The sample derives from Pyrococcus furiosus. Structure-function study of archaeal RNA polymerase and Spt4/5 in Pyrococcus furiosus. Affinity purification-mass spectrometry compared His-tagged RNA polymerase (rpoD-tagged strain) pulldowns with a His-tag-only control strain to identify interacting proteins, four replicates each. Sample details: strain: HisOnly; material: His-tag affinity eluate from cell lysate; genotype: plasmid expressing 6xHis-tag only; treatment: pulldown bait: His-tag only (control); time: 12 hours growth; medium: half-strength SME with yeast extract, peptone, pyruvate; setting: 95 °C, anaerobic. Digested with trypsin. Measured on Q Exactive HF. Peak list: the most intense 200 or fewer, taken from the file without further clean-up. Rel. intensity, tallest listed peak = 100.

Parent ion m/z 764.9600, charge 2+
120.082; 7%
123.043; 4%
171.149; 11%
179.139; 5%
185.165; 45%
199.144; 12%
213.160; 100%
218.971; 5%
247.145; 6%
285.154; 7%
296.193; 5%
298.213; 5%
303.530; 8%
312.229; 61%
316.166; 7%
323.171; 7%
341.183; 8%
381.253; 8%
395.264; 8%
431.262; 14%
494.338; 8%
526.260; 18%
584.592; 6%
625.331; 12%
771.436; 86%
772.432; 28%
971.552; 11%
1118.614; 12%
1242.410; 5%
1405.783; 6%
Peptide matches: {"IVVVFSLPGSVNAVK": 0.90}
PTMs: none
Elemental formula: C72H121N17O19
Monoisotopic mass: 1527.9025 Da
Precursor error: +1.9 ppm
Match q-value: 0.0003
Taxon: Pyrococcus furiosus
Marked peaks: 120.082 = Imm-F, 171.149 = internal-VV-CO, 185.165 = a2, 199.144 = internal-VV, 213.160 = b2, 247.145 = internal-VF, 285.154 = internal-VNA, 298.213 = internal-VVV, 312.229 = b3, 341.183 = internal-PGSV, 431.262 = y4, 526.260 = internal-PGSVNA, 771.436 = y8, 971.552 = y10, 1118.614 = y11